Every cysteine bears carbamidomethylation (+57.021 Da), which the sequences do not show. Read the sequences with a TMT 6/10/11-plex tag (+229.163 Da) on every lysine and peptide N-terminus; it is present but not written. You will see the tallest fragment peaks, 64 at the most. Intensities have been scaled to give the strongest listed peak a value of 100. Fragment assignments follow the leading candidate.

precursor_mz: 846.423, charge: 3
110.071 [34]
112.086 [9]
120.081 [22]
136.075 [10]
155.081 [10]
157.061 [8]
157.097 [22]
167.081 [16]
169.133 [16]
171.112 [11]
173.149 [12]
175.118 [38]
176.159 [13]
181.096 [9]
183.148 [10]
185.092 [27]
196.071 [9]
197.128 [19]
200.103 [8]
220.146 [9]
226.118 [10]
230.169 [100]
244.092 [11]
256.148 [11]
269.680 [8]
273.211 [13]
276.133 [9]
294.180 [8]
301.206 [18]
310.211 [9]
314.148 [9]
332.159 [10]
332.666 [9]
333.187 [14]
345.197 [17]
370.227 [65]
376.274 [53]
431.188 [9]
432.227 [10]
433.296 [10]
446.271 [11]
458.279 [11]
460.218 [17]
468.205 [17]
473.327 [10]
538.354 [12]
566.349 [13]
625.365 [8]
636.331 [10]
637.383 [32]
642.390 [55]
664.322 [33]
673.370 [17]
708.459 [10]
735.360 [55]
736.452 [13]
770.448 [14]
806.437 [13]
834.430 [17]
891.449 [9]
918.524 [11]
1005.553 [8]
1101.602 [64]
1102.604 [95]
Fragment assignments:
ion	m/z
y1+ +R	175.12
y3+ +SA	333.19
y4+ +L	446.27
y6+ +PV	642.39
y7+ +Q	770.45
y10+ +PSF	1101.60
b1+ +A	301.21
b2+ +S(+79.97)	468.21
b4+ +PV	664.32
b5+ +A	735.36
b6+ +V	834.43
b7+ +G	891.45
y6-NH3+	625.37
b2-H3PO4+	370.23
b4-H3PO4+	566.35
b5-H3PO4+	637.38
b6-H3PO4+	736.45
a1+	273.21
a4+	636.33
a6+	806.44
int VG	157.10
int PS-H2O	167.08
int PV-CO	169.13
int VA	171.11
int PS	185.09
int PV	197.13
int AGA	200.10
int QP	226.12
int GAD	244.09
int FQ	276.13
int PVL	310.21
int PSF-H2O	314.15
int PSF	332.16
int PSFQ	460.22
imm(R-NH3)	112.09
imm(F)	120.08
whole tag	230.17
Proposed peptide: AS(+79.97)PVAVGSSGAGADPSFQPVLSAR (near certain, 99%)
Mods: phosphorylation on S2; Molecular formula: C104[13C]4H175N29[15N]O38P; Matched intensity: 66%; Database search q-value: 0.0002; From protein: Transcription factor Gibbin (AHDC1, Q5TGY3); Order taken from the database: P3-V4, S8-D14, P15-F17, P19-V20, S22-A23

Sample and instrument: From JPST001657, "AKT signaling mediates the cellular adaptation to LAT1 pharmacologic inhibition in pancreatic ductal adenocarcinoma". organism=Homo sapiens. The study asks how pancreatic cancer cells adapt to pharmacologic inhibition of the amino acid transporter LAT1. MIA PaCa-2 cells were treated with the LAT1 inhibitor JPH203, and a second experiment combined it with the AKT inhibitor MK-2206. Each experiment is one TMT-multiplexed set: the phosphoproteomics set was enriched by IMAC and run as several fractions, and the combination set was run as two runs. Enzymatic digestion was performed using trypsin. Spectra from Q Exactive.